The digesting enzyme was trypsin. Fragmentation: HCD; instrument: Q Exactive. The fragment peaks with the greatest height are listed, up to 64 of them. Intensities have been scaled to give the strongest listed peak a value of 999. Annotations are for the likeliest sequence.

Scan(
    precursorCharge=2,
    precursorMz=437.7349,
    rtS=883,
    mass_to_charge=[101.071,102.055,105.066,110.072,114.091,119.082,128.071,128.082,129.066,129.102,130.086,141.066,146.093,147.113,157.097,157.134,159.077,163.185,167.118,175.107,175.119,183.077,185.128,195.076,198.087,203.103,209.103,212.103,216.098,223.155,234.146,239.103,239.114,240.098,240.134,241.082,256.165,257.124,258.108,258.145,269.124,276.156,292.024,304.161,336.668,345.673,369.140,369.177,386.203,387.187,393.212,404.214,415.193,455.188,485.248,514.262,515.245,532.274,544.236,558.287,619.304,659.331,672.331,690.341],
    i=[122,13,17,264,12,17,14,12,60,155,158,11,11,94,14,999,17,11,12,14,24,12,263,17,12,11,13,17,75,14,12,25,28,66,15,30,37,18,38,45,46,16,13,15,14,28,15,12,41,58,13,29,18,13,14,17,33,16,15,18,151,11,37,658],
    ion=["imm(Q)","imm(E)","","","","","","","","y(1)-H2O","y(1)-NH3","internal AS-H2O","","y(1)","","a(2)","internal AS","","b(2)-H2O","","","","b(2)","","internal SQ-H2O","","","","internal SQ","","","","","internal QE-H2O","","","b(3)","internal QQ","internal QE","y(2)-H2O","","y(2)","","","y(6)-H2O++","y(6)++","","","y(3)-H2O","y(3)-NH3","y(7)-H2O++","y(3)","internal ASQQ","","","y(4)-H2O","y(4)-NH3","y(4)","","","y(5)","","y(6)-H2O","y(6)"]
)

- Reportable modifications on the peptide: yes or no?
  No, none.

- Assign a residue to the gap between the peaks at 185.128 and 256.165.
  It works out to 71.037, which fits alanine (A) (residue mass 71.037).

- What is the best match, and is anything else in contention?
  AIASQQEK (0.99)

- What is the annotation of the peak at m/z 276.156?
  You are looking at y(2) at m/z 276.156, which corresponds to the last 2 residues (EK), charge 1+.

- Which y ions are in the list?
  y1, y2, y3, y4, y5 and y6.

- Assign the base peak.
  m/z 157.134 is labelled a(2), which refers to the first 2 residues (AI), charge 1+, minus CO.

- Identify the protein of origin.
  BMA-SPC-1 (Bma-spc-1, A0A0H5S2L4), residues 1450 to 1457.